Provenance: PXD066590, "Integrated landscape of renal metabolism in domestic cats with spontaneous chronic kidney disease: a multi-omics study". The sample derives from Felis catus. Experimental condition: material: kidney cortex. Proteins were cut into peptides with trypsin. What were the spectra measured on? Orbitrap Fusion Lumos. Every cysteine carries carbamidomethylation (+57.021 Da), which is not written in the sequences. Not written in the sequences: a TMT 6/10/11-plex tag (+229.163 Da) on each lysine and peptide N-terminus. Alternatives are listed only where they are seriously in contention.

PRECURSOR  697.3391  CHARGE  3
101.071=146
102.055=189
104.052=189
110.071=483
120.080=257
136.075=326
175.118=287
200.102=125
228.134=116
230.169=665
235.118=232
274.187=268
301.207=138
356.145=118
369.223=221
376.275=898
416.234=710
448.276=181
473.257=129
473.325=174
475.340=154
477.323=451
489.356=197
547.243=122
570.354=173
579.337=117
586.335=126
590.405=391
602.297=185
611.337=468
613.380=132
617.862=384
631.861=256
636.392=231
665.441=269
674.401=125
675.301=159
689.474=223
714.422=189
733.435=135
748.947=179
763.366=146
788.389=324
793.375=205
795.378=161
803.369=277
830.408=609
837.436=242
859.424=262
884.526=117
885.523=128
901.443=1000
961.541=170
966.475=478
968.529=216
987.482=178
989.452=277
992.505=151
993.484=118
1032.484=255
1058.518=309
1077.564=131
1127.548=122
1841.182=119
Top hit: QDELDAMAQALQEQDR [high, 99%]
Calculated monoisotopic mass: 2088.9949 Da
Mass error: +0.3 ppm
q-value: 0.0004
From protein: Promyelocytic leukemia (PML, A0ABI7YN18)
Protein's organism: Felis catus
Observed mass: 2088.995 Da
Marked peaks:
* 175.118 = y1+
* 547.243 = y4+
* 675.301 = y5+
* 788.389 = y6+
* 859.424 = y7+
* 987.482 = y8+
* 1058.518 = y9+
* 473.257 = b2+
* 602.297 = b3+
* 830.408 = b5+
* 901.443 = b6+
* 1032.484 = b7+
* 101.071 = imm(Q)
* 102.055 = imm(E)
* 104.052 = imm(M)
* 230.169 = intact tag